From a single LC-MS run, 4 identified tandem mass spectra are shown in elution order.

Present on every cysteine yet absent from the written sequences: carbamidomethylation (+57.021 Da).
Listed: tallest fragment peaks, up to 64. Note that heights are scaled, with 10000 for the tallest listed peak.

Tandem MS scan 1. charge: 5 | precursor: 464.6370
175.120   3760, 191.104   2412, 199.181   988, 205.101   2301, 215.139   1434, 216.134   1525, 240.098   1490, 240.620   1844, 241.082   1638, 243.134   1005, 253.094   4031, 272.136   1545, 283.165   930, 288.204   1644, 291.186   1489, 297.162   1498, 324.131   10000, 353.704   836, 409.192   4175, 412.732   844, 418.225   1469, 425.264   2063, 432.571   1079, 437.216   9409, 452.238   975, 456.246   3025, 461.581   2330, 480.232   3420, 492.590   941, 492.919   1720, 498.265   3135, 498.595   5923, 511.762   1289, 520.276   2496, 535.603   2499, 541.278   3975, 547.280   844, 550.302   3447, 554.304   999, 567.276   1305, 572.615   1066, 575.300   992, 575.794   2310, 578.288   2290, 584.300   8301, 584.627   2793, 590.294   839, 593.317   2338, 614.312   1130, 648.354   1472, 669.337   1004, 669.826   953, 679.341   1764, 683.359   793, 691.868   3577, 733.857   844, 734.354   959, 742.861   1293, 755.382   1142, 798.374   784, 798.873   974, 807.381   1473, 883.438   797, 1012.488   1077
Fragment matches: y1 (175.120), y2 (288.204), y3 (425.264), y4 (554.304), y6 (755.382), y7 (883.438), y8 (1012.488), y10²⁺ (614.312), y12²⁺ (742.861), y13²⁺ (807.381), b2 (272.136), b3 (409.192), b3²⁺ (205.101), b4 (480.232), b4²⁺ (240.620), b5 (593.317), b5²⁺ (297.162), b6²⁺ (353.704), b7²⁺ (418.225), b10²⁺ (590.294), y11-H2O²⁺ (669.337), y11-NH3²⁺ (669.826), y12-H2O²⁺ (733.857), y13-H2O²⁺ (798.374), y13-NH3²⁺ (798.873), a4 (452.238), internal DHA (324.131), internal DHAL (437.216), y12-H2O²⁺+i (734.354)
Proposed sequence: RDHALLEEQSKQ[+0.9840]QSNEHLR, 85%; else RDHALLEEQSKQQ[+0.9840]SNEHLR, 10%; else RDHALLEEQSKQQSN[+0.9840]EHLR, 5%
Mass error: +5.3 ppm
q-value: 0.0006
Residues whose order the peaks leave open: R1-D2, E8-Q9, S14-N15

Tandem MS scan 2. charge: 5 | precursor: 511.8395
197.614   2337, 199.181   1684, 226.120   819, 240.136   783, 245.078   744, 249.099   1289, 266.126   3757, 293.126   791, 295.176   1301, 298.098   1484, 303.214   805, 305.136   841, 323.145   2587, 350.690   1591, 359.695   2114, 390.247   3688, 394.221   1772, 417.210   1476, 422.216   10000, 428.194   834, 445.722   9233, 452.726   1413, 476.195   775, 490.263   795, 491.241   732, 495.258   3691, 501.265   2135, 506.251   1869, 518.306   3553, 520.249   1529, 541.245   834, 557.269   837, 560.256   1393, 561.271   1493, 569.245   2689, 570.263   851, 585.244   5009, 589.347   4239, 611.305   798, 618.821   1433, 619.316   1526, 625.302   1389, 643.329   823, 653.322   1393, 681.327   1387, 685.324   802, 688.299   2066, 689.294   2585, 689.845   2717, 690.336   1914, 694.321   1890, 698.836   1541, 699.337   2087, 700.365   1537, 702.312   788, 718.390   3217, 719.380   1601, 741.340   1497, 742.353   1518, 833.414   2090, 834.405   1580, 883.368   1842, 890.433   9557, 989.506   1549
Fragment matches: y2 (303.214), y3 (390.247), y4 (518.306), y5 (589.347), y5²⁺ (295.176), y6 (718.390), y6²⁺ (359.695), y6³⁺ (240.136), y7 (833.414), y7²⁺ (417.210), y8 (890.433), y8²⁺ (445.722), y9 (989.506), y9²⁺ (495.258), y15²⁺ (834.405), b2 (266.126), b3 (323.145), b4 (422.216), b5 (585.244), b5²⁺ (293.126), b7 (741.340), b13²⁺ (702.312), y6-H2O (700.365), y6-H2O²⁺ (350.690), y11-H2O²⁺ (611.305), b2-NH3 (249.099), b3-H2O (305.136), a4 (394.221), internal DE (245.078)
Proposed sequence: HQGVM[+31.9898]VGM[+15.9949]GQKDSYVGDEAQSKR, 90%
Mass error: +2.8 ppm
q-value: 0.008
Residues whose order the peaks leave open: H1-Q2, V6-G7, G9-S13, K22-R23

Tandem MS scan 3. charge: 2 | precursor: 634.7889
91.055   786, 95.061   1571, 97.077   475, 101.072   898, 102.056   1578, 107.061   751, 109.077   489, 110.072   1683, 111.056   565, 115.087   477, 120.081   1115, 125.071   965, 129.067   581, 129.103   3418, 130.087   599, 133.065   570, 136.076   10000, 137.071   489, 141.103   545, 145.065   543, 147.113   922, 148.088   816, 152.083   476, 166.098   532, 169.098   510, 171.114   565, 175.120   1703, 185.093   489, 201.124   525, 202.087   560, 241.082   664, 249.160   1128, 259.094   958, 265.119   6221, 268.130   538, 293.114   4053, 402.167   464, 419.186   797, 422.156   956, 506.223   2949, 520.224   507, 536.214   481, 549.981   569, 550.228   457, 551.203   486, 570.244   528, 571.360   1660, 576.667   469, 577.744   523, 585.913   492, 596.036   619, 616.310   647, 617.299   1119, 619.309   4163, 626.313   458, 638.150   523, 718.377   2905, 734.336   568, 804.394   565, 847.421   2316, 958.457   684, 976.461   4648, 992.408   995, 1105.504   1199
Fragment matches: y3 (419.186), y4 (506.223), y5 (619.309), y6 (718.377), y7 (847.421), y8 (976.461), y9 (1105.504), b2 (293.114), b3 (422.156), b4 (551.203), y3-NH3 (402.167), y8-H2O (958.457), a2 (265.119), internal LS (201.124), internal EE-H2O (241.082), internal EE (259.094), immonium E (102.056), immonium Y (136.076)
Proposed sequence: YEEEVLSRED, 99%
Mass error: +5.1 ppm
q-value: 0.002
Peptide ends: one end was not made by the enzyme
Residues whose order the peaks leave open: R8-D10

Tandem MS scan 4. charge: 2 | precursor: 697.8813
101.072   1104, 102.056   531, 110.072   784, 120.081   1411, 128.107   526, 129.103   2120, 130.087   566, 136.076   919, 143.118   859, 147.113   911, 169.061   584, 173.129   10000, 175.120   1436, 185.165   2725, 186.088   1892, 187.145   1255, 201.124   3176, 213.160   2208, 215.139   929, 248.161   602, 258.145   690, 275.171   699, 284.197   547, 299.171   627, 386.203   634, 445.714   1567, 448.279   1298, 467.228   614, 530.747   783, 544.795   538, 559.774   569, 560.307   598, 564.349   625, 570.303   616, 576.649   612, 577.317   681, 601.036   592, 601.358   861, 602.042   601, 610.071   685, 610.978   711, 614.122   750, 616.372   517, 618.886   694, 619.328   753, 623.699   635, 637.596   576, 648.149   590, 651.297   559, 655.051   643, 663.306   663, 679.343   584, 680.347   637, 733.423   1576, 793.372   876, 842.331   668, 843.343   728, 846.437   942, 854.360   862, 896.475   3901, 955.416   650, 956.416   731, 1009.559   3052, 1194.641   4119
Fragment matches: y1 (147.113), y2 (248.161), y4 (448.279), y5 (577.317), y7 (896.475), y8 (1009.559), y10 (1194.641), b2 (201.124), b3 (258.145), b4 (386.203), y1-H2O (129.103), y1-NH3 (130.087), y9-H2O²⁺ (560.307), a2 (173.129), internal GQ (186.088), internal LT-CO (187.145), internal LT (215.139), internal GQL (299.171), immonium Q (101.072), immonium E (102.056), immonium Y (136.076)
Proposed sequence: TVGQLYK[+27.9949]ESLTK, 90%
Mass error: +2.0 ppm
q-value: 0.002
Residues whose order the peaks leave open: T1-V2, Y6-K7, S9-L10

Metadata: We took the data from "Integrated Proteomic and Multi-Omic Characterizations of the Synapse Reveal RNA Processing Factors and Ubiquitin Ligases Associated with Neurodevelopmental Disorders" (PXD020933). Organisms in this study: Homo sapiens and Mus musculus. The study maps the composition of the excitatory synapse by proteomics of postsynaptic density (PSD) preparations from human iPSC-derived induced neurons and third-trimester fetal human cortex. It also maps the interactors of the neurodevelopmental disorder proteins CUL3 and DDX3X by immunoprecipitation from adult mouse cortex, with IgG as control. Sample details: material: cortex; genotype: wild type; treatment: immunoprecipitation with anti-CUL3; time: adult; extract: immunoprecipitate. Proteins were proteolysed with trypsin. The spectra come from Q Exactive, and fragmentation was by HCD.